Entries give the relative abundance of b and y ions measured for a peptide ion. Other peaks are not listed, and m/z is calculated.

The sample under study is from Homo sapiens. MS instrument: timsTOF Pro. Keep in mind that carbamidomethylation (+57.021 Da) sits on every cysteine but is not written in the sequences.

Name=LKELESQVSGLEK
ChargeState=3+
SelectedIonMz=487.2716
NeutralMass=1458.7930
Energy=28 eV
#Product m/z,Abundance,ion
242.186,463,b2
276.155,404,y2
316.684,631,y6 2+
350.697,442,b6 2+
371.229,586,b3
446.261,319,y4
484.313,172,b4
533.293,1000,y5
632.361,330,y6
657.351,389,b12 2+
673.862,372,y12 2+
700.388,305,b6
760.420,186,y7
828.446,256,b7
847.452,214,y8
END

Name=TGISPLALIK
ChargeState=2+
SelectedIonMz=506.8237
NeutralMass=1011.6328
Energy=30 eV
#Product m/z,Abundance,ion
260.197,905,y2
359.193,270,b4
373.281,275,y3
444.318,270,y4
557.402,250,y5
640.366,300,b7
654.455,585,y6
741.487,1000,y7
753.451,245,b8
854.571,350,y8
911.592,240,y9
END

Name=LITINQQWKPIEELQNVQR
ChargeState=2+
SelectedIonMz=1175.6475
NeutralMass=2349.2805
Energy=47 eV
#Product m/z,Abundance,ion
555.350,1000,b5
644.347,661,y5
757.432,589,y6
886.474,170,y7
1015.517,455,y8
1225.654,777,y10
END

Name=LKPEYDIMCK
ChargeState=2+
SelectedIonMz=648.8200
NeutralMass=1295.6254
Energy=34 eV
#Product m/z,Abundance,ion
307.143,231,y2
438.184,676,y3
551.268,640,y4
666.295,324,y5
829.358,640,y6
859.456,105,b7
958.401,555,y7
1055.454,1000,y8
END